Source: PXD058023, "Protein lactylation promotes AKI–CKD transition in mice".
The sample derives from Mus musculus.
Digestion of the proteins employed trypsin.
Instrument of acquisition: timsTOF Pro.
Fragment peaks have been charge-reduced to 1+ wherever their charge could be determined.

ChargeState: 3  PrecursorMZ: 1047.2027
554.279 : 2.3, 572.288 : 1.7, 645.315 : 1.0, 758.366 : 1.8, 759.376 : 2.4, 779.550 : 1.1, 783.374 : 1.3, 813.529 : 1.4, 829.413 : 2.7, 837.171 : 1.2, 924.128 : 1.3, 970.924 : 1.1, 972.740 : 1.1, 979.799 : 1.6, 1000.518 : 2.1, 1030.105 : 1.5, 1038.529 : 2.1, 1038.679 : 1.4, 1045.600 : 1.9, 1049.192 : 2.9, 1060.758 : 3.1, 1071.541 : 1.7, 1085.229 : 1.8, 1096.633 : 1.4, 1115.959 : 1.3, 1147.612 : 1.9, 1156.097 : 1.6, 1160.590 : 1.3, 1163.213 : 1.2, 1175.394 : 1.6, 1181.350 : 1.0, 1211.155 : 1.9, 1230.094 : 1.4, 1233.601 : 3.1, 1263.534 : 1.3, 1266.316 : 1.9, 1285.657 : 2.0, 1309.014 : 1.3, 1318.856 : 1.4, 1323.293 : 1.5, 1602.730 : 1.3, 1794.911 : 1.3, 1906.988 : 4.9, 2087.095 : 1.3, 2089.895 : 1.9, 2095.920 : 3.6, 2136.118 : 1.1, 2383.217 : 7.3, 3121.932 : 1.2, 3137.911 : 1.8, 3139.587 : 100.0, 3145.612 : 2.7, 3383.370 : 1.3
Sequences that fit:
1. LEDTLWAGLTDQHVK[+86.0368]LPMGMTAENLAAK (0.30)
2. something else (0.70)
Precursor neutral mass: 3138.586 Da
Annotation:
554.28 → b5-H2O
572.29 → b5
758.37 → b6
829.41 → b7
1156.10 → y21++
1233.60 → y12
1906.99 → b16
3139.59 → p